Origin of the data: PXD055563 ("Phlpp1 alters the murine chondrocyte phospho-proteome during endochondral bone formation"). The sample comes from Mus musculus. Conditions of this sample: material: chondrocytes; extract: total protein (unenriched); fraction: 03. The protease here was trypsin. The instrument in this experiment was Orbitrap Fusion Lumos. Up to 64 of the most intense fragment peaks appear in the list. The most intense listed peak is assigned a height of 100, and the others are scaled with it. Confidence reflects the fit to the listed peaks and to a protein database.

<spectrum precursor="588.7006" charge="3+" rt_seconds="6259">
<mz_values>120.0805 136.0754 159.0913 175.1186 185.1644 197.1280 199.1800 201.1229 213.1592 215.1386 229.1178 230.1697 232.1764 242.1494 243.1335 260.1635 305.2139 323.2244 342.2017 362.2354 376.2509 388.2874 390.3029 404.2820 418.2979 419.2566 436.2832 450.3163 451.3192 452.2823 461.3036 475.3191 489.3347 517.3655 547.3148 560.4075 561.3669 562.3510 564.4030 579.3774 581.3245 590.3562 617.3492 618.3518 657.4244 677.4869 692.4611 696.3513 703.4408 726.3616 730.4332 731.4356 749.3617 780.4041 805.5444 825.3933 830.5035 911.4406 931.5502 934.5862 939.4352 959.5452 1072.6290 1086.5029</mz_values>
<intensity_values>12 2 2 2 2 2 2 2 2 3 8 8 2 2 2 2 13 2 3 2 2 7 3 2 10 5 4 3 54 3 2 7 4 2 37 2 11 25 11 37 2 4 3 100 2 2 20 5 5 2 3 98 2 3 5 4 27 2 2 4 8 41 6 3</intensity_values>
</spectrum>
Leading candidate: [TMTpro]-NQALVELLQK[TMTpro]
Chance of being right: 99%
Competing matches: -
Mods: a TMTpro tag on the N-terminus and a TMTpro tag on K10
Chemical formula: C67[13C]14H140N16[15N]4O22
Calculated monoisotopic mass: 1763.0802 Da
Error: -0.1 ppm
Explained intensity: 79%
Cleavages seen: 9 of 9
Organism: Mus musculus
Measured neutral mass: 1763.080 Da
Residues the ladder does not order: none
What each peak is:
  618.3518 b3
  731.4356 b4
  451.3192 y1
  959.5452 b6
  579.3774 y2
  547.3148 b2
  830.5035 b5
  562.3510 y2-17
  692.4611 y3
  305.2139 cleaved tag
  561.3669 y2-18
  229.1178 internal-VE
  1072.6290 b7
  419.2566 b1
  805.5444 y4
  703.4408 a4
  590.3562 a3
  934.5862 y5
  342.2017 internal-LVE
  215.1386 internal-EL-28
  201.1229 internal-VE-28
  243.1335 internal-EL
  213.1592 internal-LV
  931.5502 a6
  185.1644 internal-LV-28
  242.1494 internal-LQ